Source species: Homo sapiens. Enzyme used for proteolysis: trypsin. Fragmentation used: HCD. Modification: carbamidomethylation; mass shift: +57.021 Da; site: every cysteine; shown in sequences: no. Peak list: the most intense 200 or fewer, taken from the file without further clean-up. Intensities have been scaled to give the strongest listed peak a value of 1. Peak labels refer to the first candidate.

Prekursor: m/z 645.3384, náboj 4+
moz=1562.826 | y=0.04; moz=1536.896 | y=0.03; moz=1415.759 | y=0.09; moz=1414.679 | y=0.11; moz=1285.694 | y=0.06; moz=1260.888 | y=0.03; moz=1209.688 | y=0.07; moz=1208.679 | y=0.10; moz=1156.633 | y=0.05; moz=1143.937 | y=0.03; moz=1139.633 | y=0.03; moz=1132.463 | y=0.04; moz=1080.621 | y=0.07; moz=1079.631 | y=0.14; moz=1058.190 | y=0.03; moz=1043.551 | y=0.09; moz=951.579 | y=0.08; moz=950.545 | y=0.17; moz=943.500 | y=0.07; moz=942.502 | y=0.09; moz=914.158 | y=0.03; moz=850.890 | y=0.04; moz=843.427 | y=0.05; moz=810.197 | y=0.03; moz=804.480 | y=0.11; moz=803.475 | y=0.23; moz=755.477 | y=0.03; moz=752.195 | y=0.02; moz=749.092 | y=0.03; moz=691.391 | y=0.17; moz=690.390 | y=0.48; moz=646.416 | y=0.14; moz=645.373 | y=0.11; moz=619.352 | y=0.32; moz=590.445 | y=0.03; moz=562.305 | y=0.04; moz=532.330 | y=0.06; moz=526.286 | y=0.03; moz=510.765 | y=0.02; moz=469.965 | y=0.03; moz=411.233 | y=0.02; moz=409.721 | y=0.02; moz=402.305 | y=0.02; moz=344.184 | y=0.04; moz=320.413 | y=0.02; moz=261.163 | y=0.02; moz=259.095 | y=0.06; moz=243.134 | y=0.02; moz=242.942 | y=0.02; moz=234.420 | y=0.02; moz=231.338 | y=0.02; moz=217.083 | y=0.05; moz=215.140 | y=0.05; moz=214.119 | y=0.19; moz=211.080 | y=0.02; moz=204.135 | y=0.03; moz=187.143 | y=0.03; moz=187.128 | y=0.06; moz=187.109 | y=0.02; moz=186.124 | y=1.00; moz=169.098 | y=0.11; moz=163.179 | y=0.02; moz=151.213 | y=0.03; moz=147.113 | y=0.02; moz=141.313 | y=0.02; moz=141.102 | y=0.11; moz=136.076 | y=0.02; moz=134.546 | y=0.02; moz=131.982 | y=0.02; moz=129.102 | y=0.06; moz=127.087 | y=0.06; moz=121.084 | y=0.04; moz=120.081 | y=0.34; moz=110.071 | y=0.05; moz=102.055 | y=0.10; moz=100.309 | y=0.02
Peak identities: 147.113 -> y1 +K, 619.352 -> y5, 690.390 -> y6 +A, 803.475 -> y7 +L, 950.545 -> y8 +F, 214.119 -> b2 +NV, 129.102 -> y1-H2O, 186.124 -> a2, 187.143 -> int. TL-CO, 215.140 -> int. TL, 217.083 -> int. DT, 243.134 -> int. LE, 259.095 -> int. EE, 344.184 -> int. TLE, 102.055 -> E immonium, 120.081 -> F immonium, 121.084 -> F immonium M+1, 187.128 -> a2 M+1, 691.391 -> y6 M+1, 804.480 -> y7 M+1
Top candidate: NVDTNQDRLVTLEEFLASTQRK via the M+1 peak
Posterior probability: 90%
Mods: none
Theoretical neutral mass: 2576.3194 Da
Matched intensity: 57%
Order not fixed by the main ion series: N1-V2, D3-E14, S18-R21